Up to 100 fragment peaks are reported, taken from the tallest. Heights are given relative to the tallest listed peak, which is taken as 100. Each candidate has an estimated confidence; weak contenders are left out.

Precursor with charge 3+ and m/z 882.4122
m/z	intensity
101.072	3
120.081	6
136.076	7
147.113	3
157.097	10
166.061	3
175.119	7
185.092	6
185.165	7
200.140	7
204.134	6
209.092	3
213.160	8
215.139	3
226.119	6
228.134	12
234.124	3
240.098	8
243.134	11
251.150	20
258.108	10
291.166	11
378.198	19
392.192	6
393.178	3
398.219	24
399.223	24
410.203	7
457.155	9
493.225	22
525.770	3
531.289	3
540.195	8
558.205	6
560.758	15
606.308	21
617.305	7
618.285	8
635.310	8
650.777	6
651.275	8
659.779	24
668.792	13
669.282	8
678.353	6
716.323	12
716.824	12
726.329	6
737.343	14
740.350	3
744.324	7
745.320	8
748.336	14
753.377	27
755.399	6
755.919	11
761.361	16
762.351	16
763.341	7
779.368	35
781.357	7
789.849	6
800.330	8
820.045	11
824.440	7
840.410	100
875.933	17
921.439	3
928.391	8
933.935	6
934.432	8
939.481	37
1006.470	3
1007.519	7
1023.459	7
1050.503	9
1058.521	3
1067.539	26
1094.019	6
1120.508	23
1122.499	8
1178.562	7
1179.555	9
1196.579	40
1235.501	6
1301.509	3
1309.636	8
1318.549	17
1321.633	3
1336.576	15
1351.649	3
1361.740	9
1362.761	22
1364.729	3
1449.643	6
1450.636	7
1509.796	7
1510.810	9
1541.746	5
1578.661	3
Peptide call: QPPSPQGSPEDDTLEQVSFLDSSGK
Confidence: secure
Close rivals: nothing close
Molecular formula: C112H173N29O45 | Calculated mass: 2644.2140 Da | Precursor error: +0.3 ppm | Matched intensity: 53% | Backbone bonds with an ion: 16 of 24 | Taxon: Rattus norvegicus | Observed mass: 2644.215 Da | Order not shown by the fragments: Q1-P2, P3-S4, P5-Q6, G7-S8, P9-T13
Interpreted peaks: y1 +K at 147.11; y2 +G at 204.13; y3 +S at 291.17; y4 +S at 378.20; y5 +D at 493.23; y6 +L at 606.31; y7 +F at 753.38; y8 +S at 840.41; y9 +V at 939.48; y10 +Q at 1067.54; y11 +E at 1196.58; y17^2+ at 933.94; b2 +QP at 226.12; b4 +PS at 410.20; b6 +PQ at 635.31; b8 +GS at 779.37; b13 at 1336.58; b14 +L at 1449.64; y10-17 at 1050.50; y11-18 at 1178.56; y11-17 at 1179.56; b2-17 at 209.09; b4-18 at 392.19; b4-17 at 393.18; b6-18 at 617.31; b6-17 at 618.29; b8-18 at 761.36; b13-18 at 1318.55; a1 at 101.07; internal-PS-28 at 157.10; internal-PS at 185.09; internal-QV-28 at 200.14; internal-TL at 215.14; internal-QV at 228.13; internal-EQ-18 at 240.10; internal-LE at 243.13; internal-EQ at 258.11; internal-PEDD at 457.16; internal-PEDDT at 558.21; immonium F at 120.08; y17^2+ isotope at 934.43; b14 isotope at 1450.64

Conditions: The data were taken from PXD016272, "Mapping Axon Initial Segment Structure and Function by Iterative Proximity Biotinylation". The sample analysed here came from Rattus norvegicus. The peptides result from digestion with trypsin. Fragmentation by HCD.